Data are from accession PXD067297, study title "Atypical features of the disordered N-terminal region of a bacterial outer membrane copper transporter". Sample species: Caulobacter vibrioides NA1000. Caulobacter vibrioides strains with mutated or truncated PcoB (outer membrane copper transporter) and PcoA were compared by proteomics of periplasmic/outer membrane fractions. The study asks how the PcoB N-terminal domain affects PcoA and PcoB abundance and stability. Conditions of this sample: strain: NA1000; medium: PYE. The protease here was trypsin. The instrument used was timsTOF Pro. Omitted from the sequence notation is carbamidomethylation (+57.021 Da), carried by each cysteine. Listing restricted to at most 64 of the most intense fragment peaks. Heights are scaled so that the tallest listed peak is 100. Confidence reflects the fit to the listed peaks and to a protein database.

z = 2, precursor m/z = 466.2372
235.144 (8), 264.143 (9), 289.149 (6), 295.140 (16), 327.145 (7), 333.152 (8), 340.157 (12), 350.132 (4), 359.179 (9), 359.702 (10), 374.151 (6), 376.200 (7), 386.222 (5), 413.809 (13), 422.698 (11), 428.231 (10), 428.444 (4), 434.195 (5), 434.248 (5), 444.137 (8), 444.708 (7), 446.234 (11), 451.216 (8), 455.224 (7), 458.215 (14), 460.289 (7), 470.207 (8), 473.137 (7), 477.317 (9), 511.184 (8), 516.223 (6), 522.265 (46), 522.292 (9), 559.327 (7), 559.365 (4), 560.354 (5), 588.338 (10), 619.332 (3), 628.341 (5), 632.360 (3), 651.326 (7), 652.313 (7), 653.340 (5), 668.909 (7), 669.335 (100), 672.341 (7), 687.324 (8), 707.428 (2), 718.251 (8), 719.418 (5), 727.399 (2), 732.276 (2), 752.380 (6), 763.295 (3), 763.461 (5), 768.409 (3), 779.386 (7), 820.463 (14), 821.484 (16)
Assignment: YVFFAER
Chance of being right: 0.90
Next best: nothing close
Mods: none | Theoretical neutral mass: 930.4600 Da | Error: -0.1 ppm | Intensity explained: 32% | Organism: Caulobacter vibrioides
Labelled peaks:
235.144 8 a2
264.143 9 none
289.149 6 none
295.140 16 none
327.145 7 none
333.152 8 none
340.157 12 none
350.132 4 none
359.179 9 none
359.702 10 none
374.151 6 none
376.200 7 y6-NH3²⁺
386.222 5 none
413.809 13 none
422.698 11 none
428.231 10 none
428.444 4 none
434.195 5 none
434.248 5 none
444.137 8 none
444.708 7 none
446.234 11 none
451.216 8 none
455.224 7 none
458.215 14 none
460.289 7 none
470.207 8 none
473.137 7 none
477.317 9 none
511.184 8 none
516.223 6 none
522.265 46 y4
522.292 9 none
559.327 7 none
559.365 4 none
560.354 5 none
588.338 10 none
619.332 3 none
628.341 5 none
632.360 3 none
651.326 7 y5-H2O
652.313 7 y5-NH3
653.340 5 none
668.909 7 none
669.335 100 y5
672.341 7 none
687.324 8 none
707.428 2 none
718.251 8 none
719.418 5 none
727.399 2 none
732.276 2 none
752.380 6 none
763.295 3 none
763.461 5 none
768.409 3 y6
779.386 7 none
820.463 14 none
821.484 16 none